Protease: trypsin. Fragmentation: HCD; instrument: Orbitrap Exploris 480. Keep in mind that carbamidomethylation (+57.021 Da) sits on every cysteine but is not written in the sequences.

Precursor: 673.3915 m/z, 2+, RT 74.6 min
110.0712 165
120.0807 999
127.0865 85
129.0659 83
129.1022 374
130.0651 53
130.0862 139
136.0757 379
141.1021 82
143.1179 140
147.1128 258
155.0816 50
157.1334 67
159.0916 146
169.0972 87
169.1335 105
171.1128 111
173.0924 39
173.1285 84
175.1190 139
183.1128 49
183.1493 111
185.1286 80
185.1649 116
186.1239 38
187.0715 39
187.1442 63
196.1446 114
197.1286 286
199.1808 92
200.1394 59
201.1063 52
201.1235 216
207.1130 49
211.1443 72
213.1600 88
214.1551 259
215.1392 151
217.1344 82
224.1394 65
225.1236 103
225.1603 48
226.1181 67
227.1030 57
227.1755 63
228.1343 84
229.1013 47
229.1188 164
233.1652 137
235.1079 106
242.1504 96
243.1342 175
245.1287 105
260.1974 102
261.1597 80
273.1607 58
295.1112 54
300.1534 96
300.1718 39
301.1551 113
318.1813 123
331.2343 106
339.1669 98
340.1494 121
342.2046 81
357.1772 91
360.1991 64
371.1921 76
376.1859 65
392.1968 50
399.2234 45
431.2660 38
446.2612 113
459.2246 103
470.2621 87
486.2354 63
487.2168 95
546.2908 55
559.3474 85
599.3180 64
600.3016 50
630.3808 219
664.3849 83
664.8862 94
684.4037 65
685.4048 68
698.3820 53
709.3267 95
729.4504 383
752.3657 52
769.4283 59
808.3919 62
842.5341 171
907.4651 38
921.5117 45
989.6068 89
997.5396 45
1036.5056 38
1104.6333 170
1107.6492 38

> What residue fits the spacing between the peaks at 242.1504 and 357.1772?
Here the gap is 115.0268, a match for aspartate (D) with its residue mass of 115.0269.

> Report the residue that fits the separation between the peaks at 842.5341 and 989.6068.
The match is phenylalanine (F): gap 147.0727, residue mass 147.0684.

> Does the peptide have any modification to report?
None.

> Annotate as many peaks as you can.
- y1, 147.1128
- y2, 260.1974
- y3, 331.2343
- y4, 446.2612
- y5, 559.3474
- y6, 630.3808
- y7, 729.4504
- y8, 842.5341
- y9, 989.6068
- y10, 1104.6333
- b2, 242.1504
- b3, 357.1772
- y1-H2O, 129.1022
- y1-NH3, 130.0862
- b2-H2O, 224.1394
- b2-NH3, 225.1236
- b3-H2O, 339.1669
- b3-NH3, 340.1494
- b4-H2O, 486.2354
- b4-NH3, 487.2168
- b5-H2O, 599.3180
- b5-NH3, 600.3016
- b6-H2O, 698.3820
- b7-H2O, 769.4283
- b9-H2O, 997.5396
- a2, 214.1551
- parent-H2O²⁺, 664.3849
- int(AID), 300.1534
- int(AIDA), 371.1921
- int(LDF), 376.1859
- int(VAID), 399.2234
- int(FIVA), 431.2660
- immonium F, 120.0807
- parent-H2O²⁺ iso1, 664.8862

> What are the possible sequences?
QLDFIVAIDALK
Estimated confidence: 99%

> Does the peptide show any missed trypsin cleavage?
No missed sites.

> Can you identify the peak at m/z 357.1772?
mz=357.1772; ion=b3; description=the first 3 residues (QLD), charge 1+

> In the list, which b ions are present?
b2 and b3.